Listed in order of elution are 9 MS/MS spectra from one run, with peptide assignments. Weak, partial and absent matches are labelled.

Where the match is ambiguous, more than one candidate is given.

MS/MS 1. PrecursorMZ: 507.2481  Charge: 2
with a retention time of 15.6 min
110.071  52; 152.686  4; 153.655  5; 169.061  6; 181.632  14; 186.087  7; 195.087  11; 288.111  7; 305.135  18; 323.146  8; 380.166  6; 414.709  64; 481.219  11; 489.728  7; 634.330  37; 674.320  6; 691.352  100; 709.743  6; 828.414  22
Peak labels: 110.071: H immonium; 169.061: b2-NH3; 186.087: b2; 195.087: int(HG); 305.135: b3-H2O; 323.146: b3; 380.166: b4; 414.709: y7++; 634.330: y5; 674.320: y6-NH3; 691.352: y6; 828.414: y7
Best candidate: GQHGPFQSR
Estimated probability: 0.75
Close rivals: other [0.25]
Measured neutral mass: 1012.482 Da

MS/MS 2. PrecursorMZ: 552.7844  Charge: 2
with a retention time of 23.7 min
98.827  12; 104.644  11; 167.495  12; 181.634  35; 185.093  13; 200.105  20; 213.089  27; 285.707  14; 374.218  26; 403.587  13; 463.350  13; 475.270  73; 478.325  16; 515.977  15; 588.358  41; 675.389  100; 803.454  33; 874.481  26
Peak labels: 200.105: int(AQ); 213.089: b2-H2O; 374.218: y4; 475.270: y5; 588.358: y6; 675.389: y7; 803.454: y8; 874.481: y9
Best candidate: ETAQSITGAAR
Estimated probability: 0.99
Measured neutral mass: 1103.554 Da

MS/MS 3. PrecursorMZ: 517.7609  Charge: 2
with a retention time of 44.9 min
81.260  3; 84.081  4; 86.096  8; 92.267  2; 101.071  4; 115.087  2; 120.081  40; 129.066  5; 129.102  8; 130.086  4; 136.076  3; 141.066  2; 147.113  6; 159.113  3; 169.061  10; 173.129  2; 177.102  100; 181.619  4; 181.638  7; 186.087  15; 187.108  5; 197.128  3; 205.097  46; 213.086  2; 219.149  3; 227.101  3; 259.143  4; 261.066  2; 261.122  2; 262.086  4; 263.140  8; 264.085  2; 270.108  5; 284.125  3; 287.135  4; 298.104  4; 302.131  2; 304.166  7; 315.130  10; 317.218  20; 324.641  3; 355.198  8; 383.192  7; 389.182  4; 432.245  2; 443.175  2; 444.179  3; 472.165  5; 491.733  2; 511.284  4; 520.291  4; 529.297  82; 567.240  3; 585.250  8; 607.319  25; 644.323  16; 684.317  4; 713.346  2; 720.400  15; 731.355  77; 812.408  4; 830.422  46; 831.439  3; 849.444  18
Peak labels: 84.081: K-NH3 immonium; 86.096: L/I immonium; 120.081: F immonium; 129.102: y1-H2O; 130.086: y1-NH3; 147.113: y1; 159.113: int(VS-CO); 177.102: a2; 187.108: int(VS); 205.097: b2; 213.086: int(DP); 270.108: int(PDG); 304.166: b3; 317.218: y3; 383.192: int(PDGI); 432.245: y4; 511.284: y5-H2O; 529.297: y5; 644.323: y6; 713.346: y7-H2O; 731.355: y7; 812.408: y8-H2O; 830.422: y8
Best candidate: GFVSDPDGIK
Estimated probability: 0.99
Measured neutral mass: 1033.507 Da

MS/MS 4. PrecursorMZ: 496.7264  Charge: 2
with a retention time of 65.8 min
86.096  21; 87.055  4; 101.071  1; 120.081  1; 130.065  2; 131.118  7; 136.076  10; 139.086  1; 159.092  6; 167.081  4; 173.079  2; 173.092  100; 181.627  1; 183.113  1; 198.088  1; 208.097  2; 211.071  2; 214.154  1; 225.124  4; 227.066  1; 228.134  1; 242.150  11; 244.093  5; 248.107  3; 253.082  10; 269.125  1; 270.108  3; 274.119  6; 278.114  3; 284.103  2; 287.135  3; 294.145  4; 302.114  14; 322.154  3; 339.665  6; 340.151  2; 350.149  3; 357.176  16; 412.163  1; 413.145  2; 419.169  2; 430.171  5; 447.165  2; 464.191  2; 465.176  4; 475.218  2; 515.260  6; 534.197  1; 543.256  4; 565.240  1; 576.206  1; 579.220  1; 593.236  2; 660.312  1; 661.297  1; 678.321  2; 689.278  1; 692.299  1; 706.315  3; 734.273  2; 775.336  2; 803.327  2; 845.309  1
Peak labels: 86.096: L/I immonium; 87.055: N immonium; 101.071: Q immonium; 136.076: Y immonium; 159.092: W immonium; 173.092: y2; 214.154: a2; 225.124: b2-NH3; 242.150: b2; 244.093: int(QD); 269.125: y3-H2O; 270.108: y3-NH3; 274.119: int(DW-CO); 278.114: int(YN); 287.135: y3; 302.114: int(DW); 322.154: int(WY-CO); 340.151: b3-NH3; 350.149: int(WY); 357.176: b3; 430.171: int(QDW); 464.191: int(WYN); 465.176: int(DWY); 515.260: a4; 543.256: b4; 579.220: int(DWYN); 593.236: int(QDWY); 678.321: a5; 706.315: b5; 734.273: y6-NH3
Best candidate: LQDWYNPG
Estimated probability: 0.95
Measured neutral mass: 991.438 Da

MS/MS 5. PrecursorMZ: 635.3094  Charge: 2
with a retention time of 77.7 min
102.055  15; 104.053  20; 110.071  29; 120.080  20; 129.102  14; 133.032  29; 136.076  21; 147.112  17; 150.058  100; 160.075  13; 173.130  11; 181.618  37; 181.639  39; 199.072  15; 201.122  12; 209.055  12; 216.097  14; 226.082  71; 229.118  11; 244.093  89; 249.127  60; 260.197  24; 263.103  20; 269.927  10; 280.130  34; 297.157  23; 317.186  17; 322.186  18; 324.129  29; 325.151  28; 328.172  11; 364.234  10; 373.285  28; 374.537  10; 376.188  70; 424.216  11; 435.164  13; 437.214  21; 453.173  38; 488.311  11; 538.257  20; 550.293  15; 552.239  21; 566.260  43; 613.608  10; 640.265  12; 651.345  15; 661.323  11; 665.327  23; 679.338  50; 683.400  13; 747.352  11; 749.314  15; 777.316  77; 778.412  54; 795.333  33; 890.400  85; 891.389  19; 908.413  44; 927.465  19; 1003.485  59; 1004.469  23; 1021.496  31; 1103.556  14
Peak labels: 102.055: a1; 104.053: M immonium; 110.071: H immonium; 150.058: y1; 201.122: int(VE-CO); 216.097: a2; 226.082: b2-H2O; 229.118: int(VE); 244.093: b2; 249.127: y2; 322.186: int(AHI); 324.129: int(DAH); 325.151: b3-H2O; 364.234: int(HIL); 437.214: int(DAHI); 453.173: int(EDAH); 640.265: b6-H2O; 683.400: y6; 777.316: b7-H2O; 795.333: b7; 890.400: b8-H2O; 891.389: b8-NH3; 908.413: b8; 927.465: y8; 1003.485: b9-H2O; 1004.469: b9-NH3; 1021.496: b9; 1103.556: b10-NH3
Best candidate: ENVEDAHILVM
Estimated probability: 0.99
Measured neutral mass: 1268.604 Da

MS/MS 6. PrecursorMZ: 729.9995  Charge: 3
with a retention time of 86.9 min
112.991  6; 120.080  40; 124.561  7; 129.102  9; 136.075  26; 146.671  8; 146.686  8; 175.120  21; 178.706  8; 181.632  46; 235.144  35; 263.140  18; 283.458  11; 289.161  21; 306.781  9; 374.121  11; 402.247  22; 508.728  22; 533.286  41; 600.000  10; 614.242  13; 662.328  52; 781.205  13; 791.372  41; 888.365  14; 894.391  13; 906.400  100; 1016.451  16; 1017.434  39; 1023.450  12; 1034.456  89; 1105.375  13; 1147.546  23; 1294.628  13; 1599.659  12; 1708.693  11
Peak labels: 120.080: F immonium; 136.075: Y immonium; 175.120: y1; 235.144: a2; 263.140: b2; 289.161: y2; 374.121: int(DEE); 402.247: y3; 508.728: y8-H2O++; 533.286: y4; 662.328: y5; 791.372: y6; 894.391: b8; 906.400: y7; 1016.451: y8-H2O; 1017.434: y8-NH3; 1023.450: b9-H2O; 1034.456: y8; 1147.546: y9; 1294.628: y10
Best candidate: VYEEANSTFIQDEEMLNR
Estimated probability: 0.99
Measured neutral mass: 2186.977 Da

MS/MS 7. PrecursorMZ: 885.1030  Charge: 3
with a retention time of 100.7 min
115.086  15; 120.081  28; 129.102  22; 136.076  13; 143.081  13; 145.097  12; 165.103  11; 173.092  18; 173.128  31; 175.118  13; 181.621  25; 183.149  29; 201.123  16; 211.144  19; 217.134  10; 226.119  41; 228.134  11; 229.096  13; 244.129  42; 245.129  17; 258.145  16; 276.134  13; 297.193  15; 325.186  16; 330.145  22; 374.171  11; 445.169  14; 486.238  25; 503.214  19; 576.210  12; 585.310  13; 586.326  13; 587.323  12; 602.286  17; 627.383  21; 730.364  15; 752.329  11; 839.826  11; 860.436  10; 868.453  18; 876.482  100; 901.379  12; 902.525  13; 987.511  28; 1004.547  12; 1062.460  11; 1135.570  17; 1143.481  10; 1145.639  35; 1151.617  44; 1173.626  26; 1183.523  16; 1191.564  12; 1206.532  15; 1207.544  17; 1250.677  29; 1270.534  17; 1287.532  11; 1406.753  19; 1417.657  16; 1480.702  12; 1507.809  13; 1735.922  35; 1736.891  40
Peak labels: 115.086: a2; 120.081: F immonium; 129.102: y1-H2O; 143.081: b2; 226.119: b3-H2O; 244.129: b3; 258.145: int(TGV); 325.186: b4-H2O; 330.145: int(PMT); 374.171: int(PFE); 445.169: int(DTNN); 486.238: int(PMTGV); 503.214: int(PFEE); 585.310: int(PMTGVV); 868.453: y15++; 876.482: y7; 901.379: b9-NH3; 987.511: y8-NH3; 1004.547: y8; 1151.617: y9; 1250.677: y10; 1287.532: b13-NH3; 1406.753: y12; 1507.809: y13; 1735.922: y15
Best candidate: AATVDTNNMPMTGVVFQPFEEVKK
Estimated probability: 0.90
Measured neutral mass: 2652.287 Da

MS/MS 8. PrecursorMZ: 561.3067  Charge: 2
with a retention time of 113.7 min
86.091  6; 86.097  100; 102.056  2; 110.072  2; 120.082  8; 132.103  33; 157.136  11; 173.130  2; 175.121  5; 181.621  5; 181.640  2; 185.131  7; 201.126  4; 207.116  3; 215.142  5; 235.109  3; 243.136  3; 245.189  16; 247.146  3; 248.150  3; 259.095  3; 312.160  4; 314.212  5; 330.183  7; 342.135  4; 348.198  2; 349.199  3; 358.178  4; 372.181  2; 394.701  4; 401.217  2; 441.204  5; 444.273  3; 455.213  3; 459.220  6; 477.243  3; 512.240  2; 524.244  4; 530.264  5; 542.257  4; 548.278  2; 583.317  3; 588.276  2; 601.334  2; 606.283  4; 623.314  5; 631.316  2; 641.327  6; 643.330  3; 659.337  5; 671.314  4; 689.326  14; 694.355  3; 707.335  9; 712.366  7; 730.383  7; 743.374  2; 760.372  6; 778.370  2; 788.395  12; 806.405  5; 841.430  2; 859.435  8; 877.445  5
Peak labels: 86.097: L/I immonium; 102.056: E immonium; 120.082: F immonium; 132.103: y1; 157.136: int(AI-CO); 173.130: int(SL-CO); 185.131: int(AI); 201.126: int(SL); 207.116: a2; 215.142: int(LE-CO); 235.109: b2; 243.136: int(LE); 245.189: y2; 259.095: int(EE); 330.183: b3-H2O; 348.198: b3; 372.181: int(LEE); 477.243: b4; 588.276: b5-H2O; 606.283: b5; 689.326: b6-H2O; 707.335: b6; 788.395: b7-H2O; 806.405: b7; 859.435: b8-H2O; 877.445: b8
Best candidate: FSLEETVAIL
Estimated probability: 0.99
Measured neutral mass: 1120.599 Da

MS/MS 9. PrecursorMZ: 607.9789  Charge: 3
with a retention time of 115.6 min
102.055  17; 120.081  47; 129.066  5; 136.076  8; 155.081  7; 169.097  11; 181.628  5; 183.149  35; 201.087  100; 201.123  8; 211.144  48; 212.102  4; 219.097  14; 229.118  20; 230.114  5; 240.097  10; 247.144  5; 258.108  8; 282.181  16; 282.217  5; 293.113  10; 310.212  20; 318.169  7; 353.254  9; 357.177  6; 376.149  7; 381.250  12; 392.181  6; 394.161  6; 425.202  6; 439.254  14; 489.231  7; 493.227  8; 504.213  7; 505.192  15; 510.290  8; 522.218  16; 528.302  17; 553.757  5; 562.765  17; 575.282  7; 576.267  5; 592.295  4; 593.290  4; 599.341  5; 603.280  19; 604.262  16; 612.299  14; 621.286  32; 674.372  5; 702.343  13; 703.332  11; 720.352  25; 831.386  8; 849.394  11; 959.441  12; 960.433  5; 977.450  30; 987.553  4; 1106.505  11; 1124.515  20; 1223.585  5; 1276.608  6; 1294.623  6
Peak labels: 102.055: E immonium; 120.081: F immonium; 136.076: Y immonium; 169.097: int(AP); 183.149: int(PL-CO); 201.087: y2-H2O; 201.123: int(EV-CO); 211.144: int(PL); 212.102: b2-H2O; 219.097: y2; 229.118: int(EV); 230.114: b2; 240.097: int(EQ-H2O); 247.144: int(FV); 258.108: int(EQ); 282.181: int(APL); 293.113: int(YE); 310.212: int(PLV); 318.169: y3; 357.177: int(VEQ); 376.149: b3-NH3; 381.250: int(VAPL); 392.181: int(YEV); 394.161: int(TYE); 439.254: int(PLVE); 493.227: int(TYEV); 504.213: b4-H2O; 505.192: b4-NH3; 510.290: y5-H2O; 522.218: b4; 528.302: y5; 593.290: a5; 599.341: y6; 603.280: b5-H2O; 604.262: b5-NH3; 621.286: b5; 702.343: b6-H2O; 703.332: b6-NH3; 720.352: b6; 831.386: b7-H2O; 849.394: b7; 959.441: b8-H2O; 960.433: b8-NH3; 977.450: b8; 1106.505: b9-H2O; 1124.515: b9; 1223.585: b10; 1276.608: b11-H2O; 1294.623: b11
Best candidate: QTYEVVEQFVAPLVEA
Estimated probability: 0.99
Measured neutral mass: 1820.915 Da

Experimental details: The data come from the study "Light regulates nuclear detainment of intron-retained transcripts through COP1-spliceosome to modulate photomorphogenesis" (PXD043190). This sample is of Arabidopsis thaliana origin. Immunoprecipitation of tagged DCS proteins, on-bead Lys-C/trypsin digestion, StageTip cleanup; Easy-nLC 1200 with a 35 cm C18 column, 75 min gradient; Orbitrap Eclipse DDA with HCD fragmentation and ion-trap MS2. Experimental condition: genotype: DCS2 overexpression (YFP tag); treatment: immunoprecipitation bait DCS2 (YFP tag). Digestion was done with trypsin. The fragments were produced by HCD.